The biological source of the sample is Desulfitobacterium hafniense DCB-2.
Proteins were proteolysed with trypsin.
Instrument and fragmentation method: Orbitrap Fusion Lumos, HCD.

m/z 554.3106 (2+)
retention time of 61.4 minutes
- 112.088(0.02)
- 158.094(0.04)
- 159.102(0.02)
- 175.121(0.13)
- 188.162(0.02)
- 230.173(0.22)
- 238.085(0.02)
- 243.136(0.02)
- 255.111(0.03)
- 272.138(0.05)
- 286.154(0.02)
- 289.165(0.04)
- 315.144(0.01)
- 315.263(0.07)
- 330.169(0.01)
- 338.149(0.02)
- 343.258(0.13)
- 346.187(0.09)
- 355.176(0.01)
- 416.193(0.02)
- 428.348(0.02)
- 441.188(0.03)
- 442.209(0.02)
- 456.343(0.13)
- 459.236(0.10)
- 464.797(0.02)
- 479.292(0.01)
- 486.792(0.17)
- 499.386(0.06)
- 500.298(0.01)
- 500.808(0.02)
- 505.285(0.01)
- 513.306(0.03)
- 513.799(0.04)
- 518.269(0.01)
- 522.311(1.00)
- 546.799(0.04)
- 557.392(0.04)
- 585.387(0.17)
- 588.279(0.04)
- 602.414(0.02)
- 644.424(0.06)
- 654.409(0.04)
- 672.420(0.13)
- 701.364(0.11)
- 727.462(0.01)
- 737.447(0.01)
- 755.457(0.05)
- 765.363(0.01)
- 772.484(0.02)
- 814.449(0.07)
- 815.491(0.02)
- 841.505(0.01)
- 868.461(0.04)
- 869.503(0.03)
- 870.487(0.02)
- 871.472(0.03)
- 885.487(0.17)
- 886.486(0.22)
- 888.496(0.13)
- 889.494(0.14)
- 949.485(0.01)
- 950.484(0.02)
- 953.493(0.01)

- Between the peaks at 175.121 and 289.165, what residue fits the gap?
  The peaks are 114.044 apart, matching asparagine (N) with residue mass 114.043.

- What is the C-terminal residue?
  Arginine (R).

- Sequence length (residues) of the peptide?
  7 amino acid residues.

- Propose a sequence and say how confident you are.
  1. [TMT6plex]-LLESM[Oxidation]NR (very high, 99%)

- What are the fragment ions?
  175.121 [y1], 289.165 [y2], 765.363 [y6], 343.258 [b1], 456.343 [b2], 585.387 [b3], 672.420 [b4], 158.094 [y1-NH3], 272.138 [y2-NH3], 459.236 [y4-CH4SO], 588.279 [y5-CH4SO], 701.364 [y6-CH4SO], 654.409 [b4-H2O], 755.457 [b5-CH4SO], 869.503 [b6-CH4SO], 315.263 [a1], 428.348 [a2], 557.392 [a3], 644.424 [a4], 522.311 [p-CH4SO^2], 330.169 [LES internal], 112.088 [imm. R-NH3], 230.173 [intact tag]